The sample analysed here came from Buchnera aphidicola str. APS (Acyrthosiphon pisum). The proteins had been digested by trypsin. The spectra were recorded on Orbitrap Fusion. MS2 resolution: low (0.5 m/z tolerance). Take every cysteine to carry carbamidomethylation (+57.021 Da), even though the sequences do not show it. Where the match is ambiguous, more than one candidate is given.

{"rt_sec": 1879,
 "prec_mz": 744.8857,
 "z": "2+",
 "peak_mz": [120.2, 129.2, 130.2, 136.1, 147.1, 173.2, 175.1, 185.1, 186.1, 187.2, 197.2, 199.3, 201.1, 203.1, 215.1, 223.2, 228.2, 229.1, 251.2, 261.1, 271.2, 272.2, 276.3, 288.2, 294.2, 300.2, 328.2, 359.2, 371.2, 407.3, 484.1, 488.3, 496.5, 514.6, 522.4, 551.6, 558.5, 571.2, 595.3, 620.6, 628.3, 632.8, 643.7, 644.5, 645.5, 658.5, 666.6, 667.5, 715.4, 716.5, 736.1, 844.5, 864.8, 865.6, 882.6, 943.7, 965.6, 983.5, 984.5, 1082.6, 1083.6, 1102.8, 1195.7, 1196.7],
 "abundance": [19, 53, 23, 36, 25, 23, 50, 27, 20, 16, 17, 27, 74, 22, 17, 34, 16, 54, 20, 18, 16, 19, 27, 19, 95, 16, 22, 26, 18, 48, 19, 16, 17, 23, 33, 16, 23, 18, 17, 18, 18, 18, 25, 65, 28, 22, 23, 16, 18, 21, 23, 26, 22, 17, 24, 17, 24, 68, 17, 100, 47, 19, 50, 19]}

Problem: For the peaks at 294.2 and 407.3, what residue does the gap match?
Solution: The observed gap, 113.1, agrees with the residue mass of leucine or isoleucine (L/I), 113.1.

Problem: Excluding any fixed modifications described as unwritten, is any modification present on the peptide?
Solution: Nope.

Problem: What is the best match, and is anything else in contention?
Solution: GVHIVTMNDYLAR
Posterior probability: 99%
Close rivals: n/a

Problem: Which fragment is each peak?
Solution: a2 = 129.2, imm Y = 136.1, y1 = 175.1, y2-H2O = 228.2, b3-H2O = 276.3, b3 = 294.2, y3 = 359.2, b4 = 407.3, b5-H2O = 488.3, y4 = 522.4, y12(2+) = 716.5, precursor-H2O(2+) = 736.1, y7 = 882.6, y8 = 983.5, y8 M+1 = 984.5, y9 = 1082.6, y9 M+1 = 1083.6, y10 = 1195.7, y10 M+1 = 1196.7

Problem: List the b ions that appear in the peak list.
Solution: b3 and b4.

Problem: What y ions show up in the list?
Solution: y1, y3, y4, y7, y8, y9, y10 and y12.